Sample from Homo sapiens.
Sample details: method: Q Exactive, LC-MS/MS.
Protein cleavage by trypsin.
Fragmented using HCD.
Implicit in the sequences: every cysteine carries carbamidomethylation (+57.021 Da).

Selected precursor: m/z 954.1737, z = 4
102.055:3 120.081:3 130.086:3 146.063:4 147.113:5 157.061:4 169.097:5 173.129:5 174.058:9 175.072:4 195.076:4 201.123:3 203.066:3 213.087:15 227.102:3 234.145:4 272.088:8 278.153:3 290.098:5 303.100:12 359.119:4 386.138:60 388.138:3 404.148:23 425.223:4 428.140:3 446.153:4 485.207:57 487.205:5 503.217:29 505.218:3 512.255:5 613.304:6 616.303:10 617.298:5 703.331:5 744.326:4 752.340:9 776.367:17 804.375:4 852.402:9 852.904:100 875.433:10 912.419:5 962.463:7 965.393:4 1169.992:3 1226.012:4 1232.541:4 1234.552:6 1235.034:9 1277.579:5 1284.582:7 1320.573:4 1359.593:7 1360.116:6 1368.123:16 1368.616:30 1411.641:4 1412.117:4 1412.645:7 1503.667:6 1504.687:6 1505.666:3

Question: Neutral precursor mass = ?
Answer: With 1.00728 as the proton mass, (m/z − 1.00728) × 4 = 3812.666 Da.

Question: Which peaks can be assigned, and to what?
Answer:
- 386.138: b3-H2O
- 485.207: b4-H2O
- 1368.616: y24^2 iso1
- 503.217: b4
- 404.148: b3
- 776.367: y6
- 1368.123: y24^2
- 303.100: b2
- 616.303: b5
- 875.433: y7
- 752.340: y13^2
- 174.058: b1
- 272.088: internal SSD-H2O
- 1359.593: y24-NH3^2
- 962.463: y8
- 613.304: y5
- 1234.552: y21^2
- 1503.667: y13
- 1277.579: y11
- 147.113: y1
- 912.419: y24^3
- 512.255: y4
- 290.098: internal SSD
- 173.129: internal TV-CO
- 703.331: b6
- 169.097: internal PA
- 425.223: y3
- 1411.641: y25^2
- 1226.012: y21-NH3^2
- 175.072: internal SS
- 146.063: a1
- 157.061: internal SS-H2O
- 227.102: internal PE
- 102.055: imm(E)
- 278.153: y2
- 201.123: internal TV
- 203.066: internal SD
- 130.086: y1-NH3
- 120.081: imm(F)

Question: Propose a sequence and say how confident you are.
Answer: (ac)-METVISSDSSPAVENEHPQETPESNNSVYTSFMK (99%)

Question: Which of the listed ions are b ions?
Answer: b1, b2, b3, b4, b5 and b6.

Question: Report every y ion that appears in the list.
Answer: y1, y2, y3, y4, y5, y6, y7, y8, y11, y13, y21, y24 and y25.

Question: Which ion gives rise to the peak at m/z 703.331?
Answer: Peak at m/z 703.331, assigned b6: the first 6 residues (METVIS), charge 1+.